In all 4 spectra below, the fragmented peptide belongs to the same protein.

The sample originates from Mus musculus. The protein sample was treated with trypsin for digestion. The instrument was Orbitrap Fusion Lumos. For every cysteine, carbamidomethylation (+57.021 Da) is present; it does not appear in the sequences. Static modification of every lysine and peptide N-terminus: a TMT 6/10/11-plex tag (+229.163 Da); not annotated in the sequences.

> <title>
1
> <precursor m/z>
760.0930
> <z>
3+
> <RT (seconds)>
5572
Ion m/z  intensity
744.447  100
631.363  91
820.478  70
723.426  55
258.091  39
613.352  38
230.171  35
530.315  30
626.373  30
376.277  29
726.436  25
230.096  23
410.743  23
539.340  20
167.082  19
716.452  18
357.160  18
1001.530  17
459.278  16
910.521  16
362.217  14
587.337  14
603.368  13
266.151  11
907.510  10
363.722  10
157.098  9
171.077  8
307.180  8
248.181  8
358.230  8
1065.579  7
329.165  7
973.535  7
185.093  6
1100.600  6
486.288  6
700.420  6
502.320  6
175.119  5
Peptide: GATATLPCVLGTSPPSYK, probability 99%
Fragment matches:
ion	m/z
b(6)	744.447
b(5)	631.363
y(5)	820.478
y(4)	723.426
PC internal	258.091
b(5)-H2O	613.352
cleaved tag	230.171
b(4)	530.315
y(3)	626.373
y(1)	376.277
b(6)-H2O	726.436
PC-CO internal	230.096
y(5)++	410.743
y(2)	539.340
SP-H2O internal	167.082
a(6)	716.452
PCV internal	357.160
b(8)	1001.530
b(3)	459.278
y(4)++	362.217
a(5)	603.368
y(6)	907.510
SP-CO internal	157.098
b(2)	358.230
y(8)	1065.579
a(8)	973.535
SP internal	185.093
b(9)	1100.600
a(4)	502.320

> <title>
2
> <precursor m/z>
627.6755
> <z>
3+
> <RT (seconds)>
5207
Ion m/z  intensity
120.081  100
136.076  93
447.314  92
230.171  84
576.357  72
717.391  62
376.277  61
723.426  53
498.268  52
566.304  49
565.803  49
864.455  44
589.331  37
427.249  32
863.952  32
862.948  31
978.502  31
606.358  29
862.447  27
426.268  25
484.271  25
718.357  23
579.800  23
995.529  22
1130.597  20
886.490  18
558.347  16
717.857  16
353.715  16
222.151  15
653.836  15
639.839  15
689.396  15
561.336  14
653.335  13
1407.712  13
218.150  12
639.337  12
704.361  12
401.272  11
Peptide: GRYQFNYFEAK, probability 99%
Fragment matches:
ion	m/z
immonium F	120.081
immonium Y	136.076
y(2)	447.314
cleaved tag	230.171
y(3)	576.357
b(4)-NH3	717.391
y(1)	376.277
y(4)	723.426
b(6)++	498.268
b(5)-NH3	864.455
b(3)-NH3	589.331
b(6)-NH3	978.502
b(3)	606.358
b(2)-NH3	426.268
b(9)++ iso1	718.357
b(7)++	579.800
b(6)	995.529
y(5)	886.490
y(3)-H2O	558.347
b(9)++	717.857
b(2)++	222.151
b(8)++ iso1	653.836
b(8)++	653.335

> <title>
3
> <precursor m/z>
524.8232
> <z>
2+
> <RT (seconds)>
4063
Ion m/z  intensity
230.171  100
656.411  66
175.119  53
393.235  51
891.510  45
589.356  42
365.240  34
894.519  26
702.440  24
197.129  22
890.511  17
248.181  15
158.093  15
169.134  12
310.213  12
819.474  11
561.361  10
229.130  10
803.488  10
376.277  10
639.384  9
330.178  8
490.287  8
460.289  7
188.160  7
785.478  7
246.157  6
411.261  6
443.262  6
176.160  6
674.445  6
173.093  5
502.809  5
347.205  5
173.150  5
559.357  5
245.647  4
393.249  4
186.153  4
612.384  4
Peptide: YPVLTAR, probability 99%
Fragment matches:
ion	m/z
cleaved tag	230.171
y(6)	656.411
y(1)	175.119
b(1)	393.235
b(3)	589.356
a(1)	365.240
b(4)	702.440
PV internal	197.129
y(1)-NH3	158.093
PV-CO internal	169.134
PVL internal	310.213
a(3)	561.361
y(2)-NH3	229.130
b(5)	803.488
y(6)-NH3	639.384
y(3)-NH3	330.178
b(2)	490.287
y(4)	460.289
b(5)-H2O	785.478
y(2)	246.157
PVLT internal	411.261
y(4)-NH3	443.262
a(4)	674.445
TA internal	173.093
y(3)	347.205
y(5)	559.357

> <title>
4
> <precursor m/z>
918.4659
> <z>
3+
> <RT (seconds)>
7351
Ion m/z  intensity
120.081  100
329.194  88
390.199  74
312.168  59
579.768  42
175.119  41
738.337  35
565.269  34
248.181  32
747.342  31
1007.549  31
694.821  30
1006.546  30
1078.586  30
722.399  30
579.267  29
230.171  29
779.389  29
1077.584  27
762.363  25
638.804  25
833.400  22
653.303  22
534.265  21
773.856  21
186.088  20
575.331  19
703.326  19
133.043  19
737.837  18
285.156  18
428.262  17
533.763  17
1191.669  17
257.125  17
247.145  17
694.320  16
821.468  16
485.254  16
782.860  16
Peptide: DRYDAFCFTSALAGQVFFVPGR, probability 99%
Fragment matches:
ion	m/z
immonium F	120.081
y(3)	329.194
b(4)++	390.199
y(3)-NH3	312.168
y(1)	175.119
y(9) iso1	1007.549
y(9)	1006.546
y(10) iso1	1078.586
y(6)	722.399
b(7)++	579.267
cleaved tag	230.171
b(4)	779.389
y(10)	1077.584
b(4)-NH3	762.363
b(5)-NH3	833.400
GQ internal	186.088
y(5)	575.331
b(9)++	703.326
immonium C(cam)	133.043
b(10)-H2O++	737.837
GQV internal	285.156
y(4)	428.262
AGQ internal	257.125
VF internal	247.145
b(9)-H2O++	694.320
y(7)	821.468

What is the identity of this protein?
Hyaluronan and proteoglycan link protein 2 (Hapln2, Q9ESM3).

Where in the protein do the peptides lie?
GATATLPCVLGTSPPSYK (51-68), GRYQFNYFEAK (158-168), YPVLTAR (207-213), DRYDAFCFTSALAGQVFFVPGR (235-256).

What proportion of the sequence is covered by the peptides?
Coverage = 58/341 residues = 17%.